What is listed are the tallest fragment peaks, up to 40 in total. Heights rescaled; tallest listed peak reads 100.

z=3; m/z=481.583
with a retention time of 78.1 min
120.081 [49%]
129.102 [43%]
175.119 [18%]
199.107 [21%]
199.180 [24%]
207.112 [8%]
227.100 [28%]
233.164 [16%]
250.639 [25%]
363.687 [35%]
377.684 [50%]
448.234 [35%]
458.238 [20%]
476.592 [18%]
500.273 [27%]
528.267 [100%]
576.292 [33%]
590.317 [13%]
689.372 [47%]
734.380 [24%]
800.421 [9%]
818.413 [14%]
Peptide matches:
  SRFHPELQAAMR [99%]
Modifications: none; Intensity explained: 67%; From protein: Ditrans,polycis-undecaprenyl-diphosphate synthase ((2E,6E)-farnesyl-diphosphate specific) (uppS, Q88MH6); Protein positions: 109-120; Protein's organism: Pseudomonas putida; Neutral mass: 1441.727 Da
Annotation:
175.119 → y1
448.234 → y4
576.292 → y5
689.372 → y6
818.413 → y7
458.238 → y8^2
528.267 → b4
377.684 → b6^2
500.273 → a4
199.107 → PE-CO internal
227.100 → PE internal
120.081 → Imm-F

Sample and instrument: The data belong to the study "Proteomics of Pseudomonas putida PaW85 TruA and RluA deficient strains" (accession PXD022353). organism=Pseudomonas putida KT2440. The sample: strain: PaW85 (KT2440 isogenic); material: whole cells; genotype: wild type; medium: M9 glucose + casamino acids; time: mid-log phase. Proteolytic enzyme: trypsin. Instrument of acquisition: LTQ Orbitrap XL.